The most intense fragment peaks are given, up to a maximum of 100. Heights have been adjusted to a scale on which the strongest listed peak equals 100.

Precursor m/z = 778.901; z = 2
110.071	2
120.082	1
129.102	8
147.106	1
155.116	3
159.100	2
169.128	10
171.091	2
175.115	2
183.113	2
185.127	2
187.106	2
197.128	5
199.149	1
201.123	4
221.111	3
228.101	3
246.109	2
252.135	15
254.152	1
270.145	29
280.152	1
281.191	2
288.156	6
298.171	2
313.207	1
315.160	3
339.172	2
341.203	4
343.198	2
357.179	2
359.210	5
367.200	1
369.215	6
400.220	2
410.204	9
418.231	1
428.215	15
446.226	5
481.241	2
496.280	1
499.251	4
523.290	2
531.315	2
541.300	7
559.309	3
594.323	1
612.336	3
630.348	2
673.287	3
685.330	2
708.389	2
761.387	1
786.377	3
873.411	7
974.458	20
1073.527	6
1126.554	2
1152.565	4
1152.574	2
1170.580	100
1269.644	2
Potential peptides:
  VSTVPVTSTSFEFR | 0.99
Calculated monoisotopic mass: 1555.7882 Da | Intensity explained: 57% | Bonds covered: 8 of 13 | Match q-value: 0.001 | Neutral mass: 1555.787 Da
Peak assignments: y5 at 685.330; y6 at 786.377; y7 at 873.411; y8 at 974.458; y9 at 1073.527; y10 at 1170.580; y11 at 1269.644; b2 at 187.106; b3 at 288.156; y10-H2O at 1152.565; b3-H2O at 270.145; b4-H2O at 369.215; internal TV-H2O at 183.113; internal VP at 197.128; internal TV at 201.123; imm F at 120.082

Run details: Cleaved with trypsin.